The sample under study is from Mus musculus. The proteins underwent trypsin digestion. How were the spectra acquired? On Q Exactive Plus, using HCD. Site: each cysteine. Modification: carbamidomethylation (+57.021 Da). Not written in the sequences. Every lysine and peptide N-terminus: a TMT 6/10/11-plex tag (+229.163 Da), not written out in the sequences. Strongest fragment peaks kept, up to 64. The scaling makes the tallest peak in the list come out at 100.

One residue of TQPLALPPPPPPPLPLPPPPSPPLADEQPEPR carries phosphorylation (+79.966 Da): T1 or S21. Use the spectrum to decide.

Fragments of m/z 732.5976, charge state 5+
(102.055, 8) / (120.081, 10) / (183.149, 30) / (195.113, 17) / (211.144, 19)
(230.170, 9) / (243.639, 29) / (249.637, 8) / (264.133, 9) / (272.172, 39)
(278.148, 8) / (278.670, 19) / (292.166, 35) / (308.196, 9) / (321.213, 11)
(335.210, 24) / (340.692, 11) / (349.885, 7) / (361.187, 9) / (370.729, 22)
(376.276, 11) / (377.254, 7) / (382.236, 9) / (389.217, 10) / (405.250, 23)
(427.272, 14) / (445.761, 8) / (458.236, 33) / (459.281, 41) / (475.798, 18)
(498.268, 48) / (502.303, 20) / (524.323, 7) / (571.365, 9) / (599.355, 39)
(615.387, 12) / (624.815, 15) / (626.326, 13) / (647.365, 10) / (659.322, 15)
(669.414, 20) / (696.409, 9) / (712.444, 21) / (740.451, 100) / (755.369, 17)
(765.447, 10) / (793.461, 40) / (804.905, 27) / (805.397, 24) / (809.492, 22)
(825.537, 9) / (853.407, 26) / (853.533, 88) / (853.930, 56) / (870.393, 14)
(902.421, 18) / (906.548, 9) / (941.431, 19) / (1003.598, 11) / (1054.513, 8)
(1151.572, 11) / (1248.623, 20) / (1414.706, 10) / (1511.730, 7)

Answer: S21 (TQPLALPPPPPPPLPLPPPPS(ph)PPLADEQPEPR). The fragment evidence, b2 at 459.281, b5 at 740.451 and b6 at 853.533, agrees with S21 but not with T1.

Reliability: 99%
Annotation: imm E 102.055 | PL-CO internal 183.149 | PP internal 195.113 | PL internal 211.144 | intact tag 230.170 | y4++ 249.637 | y2 272.172 | PPP internal 292.166 | LPP internal 308.196 | PPPP internal 389.217 | LPPP internal 405.250 | b2 459.281 | y4 498.268 | PPPPL internal 502.303 | PPPPPL internal 599.355 | PPPLPL internal 615.387 | y11++ 624.815 | y5 626.326 | y12-H3PO4++ 659.322 | b4 669.414 | b5 740.451 | y6 755.369 | y15-H3PO4++ 804.905 | a6 825.537 | b6 853.533 | y7 870.393 | y16++ 902.421 | y8 941.431 | y9 1054.513 | y10 1151.572 | y11 1248.623 | y13-H3PO4 1414.706